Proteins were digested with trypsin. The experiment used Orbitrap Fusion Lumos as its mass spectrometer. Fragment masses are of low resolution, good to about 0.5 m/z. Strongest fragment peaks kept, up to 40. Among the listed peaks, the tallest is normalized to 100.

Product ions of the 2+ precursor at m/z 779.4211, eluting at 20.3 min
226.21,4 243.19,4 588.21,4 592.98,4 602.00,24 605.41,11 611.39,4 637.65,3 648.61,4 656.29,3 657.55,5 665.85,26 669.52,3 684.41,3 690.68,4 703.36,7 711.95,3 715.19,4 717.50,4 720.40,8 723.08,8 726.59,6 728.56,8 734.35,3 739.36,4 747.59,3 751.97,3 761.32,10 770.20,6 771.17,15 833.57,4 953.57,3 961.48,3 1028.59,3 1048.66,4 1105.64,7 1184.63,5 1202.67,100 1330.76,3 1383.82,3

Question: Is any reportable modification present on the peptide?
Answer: Negative.

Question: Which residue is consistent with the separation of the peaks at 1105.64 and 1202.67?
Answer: The distance between the peaks is 97.03, which fits the residue mass of proline (P), 97.05.

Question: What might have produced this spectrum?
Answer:
1) INKPGSQLDSSQKR [0.99]

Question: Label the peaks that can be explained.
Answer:
- y5, 605.41
- y6, 720.40
- y7, 833.57
- y8, 961.48
- y9, 1048.66
- y10, 1105.64
- y11, 1202.67
- y11++, 602.00
- y12, 1330.76
- y12++, 665.85
- y13++, 723.08
- b9, 953.57
- b13, 1383.82
- y6-NH3, 703.36
- y11-H2O, 1184.63

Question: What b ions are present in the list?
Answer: b9 and b13.

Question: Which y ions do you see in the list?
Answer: y5, y6, y7, y8, y9, y10, y11, y12 and y13.